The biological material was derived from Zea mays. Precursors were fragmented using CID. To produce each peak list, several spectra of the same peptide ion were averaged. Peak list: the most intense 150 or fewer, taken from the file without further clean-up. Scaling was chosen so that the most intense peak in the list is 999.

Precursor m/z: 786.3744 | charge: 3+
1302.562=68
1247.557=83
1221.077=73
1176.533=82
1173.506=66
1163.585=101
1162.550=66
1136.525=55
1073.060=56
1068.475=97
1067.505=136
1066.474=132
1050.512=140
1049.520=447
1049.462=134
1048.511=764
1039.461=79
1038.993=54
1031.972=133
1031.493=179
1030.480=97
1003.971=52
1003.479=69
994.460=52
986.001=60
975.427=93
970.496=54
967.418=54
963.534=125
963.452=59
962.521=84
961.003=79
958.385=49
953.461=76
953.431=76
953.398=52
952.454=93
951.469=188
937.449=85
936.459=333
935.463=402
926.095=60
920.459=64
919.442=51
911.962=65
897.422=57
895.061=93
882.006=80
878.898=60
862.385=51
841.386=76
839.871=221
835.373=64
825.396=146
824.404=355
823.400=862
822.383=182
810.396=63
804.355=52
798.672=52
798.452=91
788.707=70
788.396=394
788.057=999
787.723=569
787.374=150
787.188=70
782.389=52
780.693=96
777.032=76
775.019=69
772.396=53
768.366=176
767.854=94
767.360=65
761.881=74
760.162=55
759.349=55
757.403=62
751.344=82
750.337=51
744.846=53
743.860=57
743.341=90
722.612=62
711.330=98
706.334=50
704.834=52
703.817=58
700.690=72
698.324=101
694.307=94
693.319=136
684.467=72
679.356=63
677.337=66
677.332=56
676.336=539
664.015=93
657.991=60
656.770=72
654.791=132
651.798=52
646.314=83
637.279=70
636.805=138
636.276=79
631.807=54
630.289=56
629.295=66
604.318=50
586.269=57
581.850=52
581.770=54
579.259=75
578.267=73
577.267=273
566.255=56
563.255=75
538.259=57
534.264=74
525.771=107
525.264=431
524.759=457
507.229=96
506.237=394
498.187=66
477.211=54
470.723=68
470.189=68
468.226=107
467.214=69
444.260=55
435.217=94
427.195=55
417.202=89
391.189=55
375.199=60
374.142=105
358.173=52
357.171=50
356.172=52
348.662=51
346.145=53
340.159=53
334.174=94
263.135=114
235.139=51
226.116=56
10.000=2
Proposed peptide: YVATMQQLMQN(+0.98)PQFVAMAER 65%; YVATMQQLMQ(+0.98)NPQFVAMAER 35%
Ions assigned (top candidate): y3 +AER at 375.199; y4 +M at 506.237; y5 +A at 577.267; y6 +V at 676.336; y7 +F at 823.400; y8 +Q at 951.469; y9 +P at 1048.511; y9^2 at 524.759; y10 +N(+0.98) at 1163.585; y11^2 +Q at 646.314; y13^2 +LM at 768.366; b2 +YV at 263.135; b3 +A at 334.174; b4 +T at 435.217; b5 +M at 566.255; b6 +Q at 694.307; b7 +Q at 822.383; b8 +L at 935.463; b9 +M at 1066.474; y3-18 at 357.171; y3-17 at 358.173; y8-18^2 at 467.214; y9-18 at 1030.480; y9-17 at 1031.493; y13-18^2 at 759.349; y16-17^2 at 953.431; y17-18^2 at 1003.479; y18-18^2 at 1038.993; y18-17^2 at 1039.461; b4-18 at 417.202; b7-18 at 804.355; b9-17 at 1049.462; b10-18 at 1176.533; a2 at 235.139; a5 at 538.259; parent-17^3 at 780.693; int. PQ at 226.116; y9^2+i at 525.264; y9^2+2i at 525.771; y5+i at 578.267; y6+i at 677.332; y6+i at 677.337; y7+i at 824.404; y7+2i at 825.396; b8+i at 936.459; b8+2i at 937.449; y17-18^2+i at 1003.971; y9+i at 1049.520; y9+2i at 1050.512